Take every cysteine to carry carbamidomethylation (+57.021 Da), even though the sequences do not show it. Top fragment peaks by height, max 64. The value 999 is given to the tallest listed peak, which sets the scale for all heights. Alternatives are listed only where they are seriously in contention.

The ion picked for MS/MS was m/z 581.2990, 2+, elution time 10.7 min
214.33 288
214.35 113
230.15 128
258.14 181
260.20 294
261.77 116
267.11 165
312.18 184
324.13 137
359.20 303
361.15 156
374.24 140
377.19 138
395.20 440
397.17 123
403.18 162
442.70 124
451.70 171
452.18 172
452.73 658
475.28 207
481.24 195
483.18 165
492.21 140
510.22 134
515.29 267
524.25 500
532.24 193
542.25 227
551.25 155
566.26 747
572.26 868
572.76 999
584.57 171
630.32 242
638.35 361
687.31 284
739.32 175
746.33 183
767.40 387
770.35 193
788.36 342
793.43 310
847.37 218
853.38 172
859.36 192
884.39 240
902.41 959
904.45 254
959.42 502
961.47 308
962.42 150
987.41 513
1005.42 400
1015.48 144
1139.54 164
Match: K[Lactyl]GHEYTNIK - 0.90
Mods: lactylation on K1; Molecular formula: C51H80N14O17; Error: +0.7 ppm; Share of listed intensity explained: 44%; Cleavages seen: 8 of 8; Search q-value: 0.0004; Residues the ladder does not order: none
Identified fragments: {"a2": 230.15, "b2": 258.14, "y2": 260.20, "int(HE)": 267.11, "int(GHE)": 324.13, "y3": 374.24, "b3-H2O": 377.19, "b3": 395.20, "b7-H2O++": 442.70, "b7++": 451.70, "y7++": 452.73, "y4": 475.28, "y8++": 481.24, "b4": 524.25, "y5": 638.35, "b5": 687.31, "y6": 767.40, "b6-H2O": 770.35, "b6": 788.36, "b7-H2O": 884.39, "b7": 902.41, "y7": 904.45, "y8": 961.47, "b8": 1015.48}

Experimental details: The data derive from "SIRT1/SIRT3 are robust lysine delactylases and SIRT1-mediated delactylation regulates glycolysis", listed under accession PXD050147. The sample comes from Homo sapiens. Experimental condition: strain: HepG2; material: cells; health: hepatoblastoma; genotype: SIRT1 knockout; extract: lysine lactylation peptide enrichment (pan anti-Kla). Proteins were subjected to digestion with trypsin. Mass spectrometer: Q Exactive HF. Fragmentation method: HCD.